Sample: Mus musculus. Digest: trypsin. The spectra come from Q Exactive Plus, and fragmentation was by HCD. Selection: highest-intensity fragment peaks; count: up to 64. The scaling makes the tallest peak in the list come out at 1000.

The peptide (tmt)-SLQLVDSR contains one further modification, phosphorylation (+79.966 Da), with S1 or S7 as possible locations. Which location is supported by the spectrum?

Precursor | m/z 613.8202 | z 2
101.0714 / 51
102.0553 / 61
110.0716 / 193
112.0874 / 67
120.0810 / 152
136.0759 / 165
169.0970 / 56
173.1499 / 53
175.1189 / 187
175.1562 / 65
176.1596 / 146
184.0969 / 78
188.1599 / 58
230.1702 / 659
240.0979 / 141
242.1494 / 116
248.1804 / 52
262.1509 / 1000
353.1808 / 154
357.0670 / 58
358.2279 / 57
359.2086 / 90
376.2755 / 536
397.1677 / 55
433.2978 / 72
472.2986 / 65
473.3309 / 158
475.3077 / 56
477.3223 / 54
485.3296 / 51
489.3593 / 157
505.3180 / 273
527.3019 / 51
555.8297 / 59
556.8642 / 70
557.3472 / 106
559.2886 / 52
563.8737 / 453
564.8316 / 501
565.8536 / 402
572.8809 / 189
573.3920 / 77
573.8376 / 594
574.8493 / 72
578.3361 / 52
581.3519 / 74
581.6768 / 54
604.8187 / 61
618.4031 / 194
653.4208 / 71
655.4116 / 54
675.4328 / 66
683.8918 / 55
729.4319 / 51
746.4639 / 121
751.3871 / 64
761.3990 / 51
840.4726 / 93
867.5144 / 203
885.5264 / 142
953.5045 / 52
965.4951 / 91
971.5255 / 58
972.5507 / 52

For y2 at 262.1509, b4 at 751.3871 and b6 at 965.4951, S1 gives a match and placement on S7 gives none. The modification resides on S1; written in full, (tmt)-S(ph)LQLVDSR.

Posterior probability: 98%
Fragment annotation: 262.15 = y2; 230.17 = intact tag; 564.83 = p-H3PO4^2; 867.51 = b6-H3PO4; 175.12 = y1; 965.50 = b6; 653.42 = b4-H3PO4; 112.09 = imm R-NH3; 751.39 = b4; 604.82 = p-H2O^2; 397.17 = b1; 101.07 = imm Q